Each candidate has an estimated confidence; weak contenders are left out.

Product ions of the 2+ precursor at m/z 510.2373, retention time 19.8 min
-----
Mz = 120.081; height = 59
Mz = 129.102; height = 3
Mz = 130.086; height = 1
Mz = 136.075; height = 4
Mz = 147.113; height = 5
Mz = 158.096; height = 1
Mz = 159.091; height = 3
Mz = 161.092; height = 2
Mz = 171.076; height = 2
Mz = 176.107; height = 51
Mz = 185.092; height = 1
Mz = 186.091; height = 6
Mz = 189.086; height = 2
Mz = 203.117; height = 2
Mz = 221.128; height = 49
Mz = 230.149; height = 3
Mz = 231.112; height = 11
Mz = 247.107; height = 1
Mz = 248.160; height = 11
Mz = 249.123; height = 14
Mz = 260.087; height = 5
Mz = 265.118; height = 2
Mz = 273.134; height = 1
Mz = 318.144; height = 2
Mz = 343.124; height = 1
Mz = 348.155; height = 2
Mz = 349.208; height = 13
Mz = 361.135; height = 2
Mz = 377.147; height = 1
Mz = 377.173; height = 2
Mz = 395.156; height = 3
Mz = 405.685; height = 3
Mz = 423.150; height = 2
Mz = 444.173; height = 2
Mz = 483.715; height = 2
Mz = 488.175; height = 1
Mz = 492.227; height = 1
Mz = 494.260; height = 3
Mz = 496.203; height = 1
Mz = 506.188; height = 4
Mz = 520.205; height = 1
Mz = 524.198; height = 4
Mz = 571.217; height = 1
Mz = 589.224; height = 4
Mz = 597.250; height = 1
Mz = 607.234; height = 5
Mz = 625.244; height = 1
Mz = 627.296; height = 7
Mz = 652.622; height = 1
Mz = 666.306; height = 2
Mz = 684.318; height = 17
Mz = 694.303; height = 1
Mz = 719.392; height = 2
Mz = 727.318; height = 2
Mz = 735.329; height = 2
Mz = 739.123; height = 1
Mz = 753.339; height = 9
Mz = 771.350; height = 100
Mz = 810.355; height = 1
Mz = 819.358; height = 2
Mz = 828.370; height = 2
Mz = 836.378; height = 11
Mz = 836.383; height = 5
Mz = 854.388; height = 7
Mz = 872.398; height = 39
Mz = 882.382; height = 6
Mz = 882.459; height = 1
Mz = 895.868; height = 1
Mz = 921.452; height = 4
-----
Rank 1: FTSGDYTTK, probability 99%
Formula: C45H66N10O17 | Backbone bonds with an ion: 7 of 8 | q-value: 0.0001 | Measured neutral mass: 1018.460 Da
Peaks accounted for: 147.113 [y1], 248.160 [y2], 349.208 [y3], 627.296 [y5], 684.318 [y6], 771.350 [y7], 872.398 [y8], 249.123 [b2], 129.102 [y1-H2O], 130.086 [y1-NH3], 230.149 [y2-H2O], 494.260 [y4-H2O], 666.306 [y6-H2O], 753.339 [y7-H2O], 377.173 [y7-H2O^2+], 854.388 [y8-H2O], 231.112 [b2-H2O], 318.144 [b3-H2O], 221.128 [a2], 161.092 [internal-TS-CO], 171.076 [internal-TS-H2O], 189.086 [internal-TS], 247.107 [internal-YT-H2O], 260.087 [internal-SGD], 265.118 [internal-YT], 361.135 [internal-TSGD], 423.150 [internal-SGDY], 120.081 [Imm-F], 136.075 [Imm-Y]

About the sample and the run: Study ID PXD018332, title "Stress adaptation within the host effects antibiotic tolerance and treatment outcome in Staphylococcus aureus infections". The sample originates from Staphylococcus aureus. Enzymatic digestion was performed using trypsin. Recorded on Q Exactive.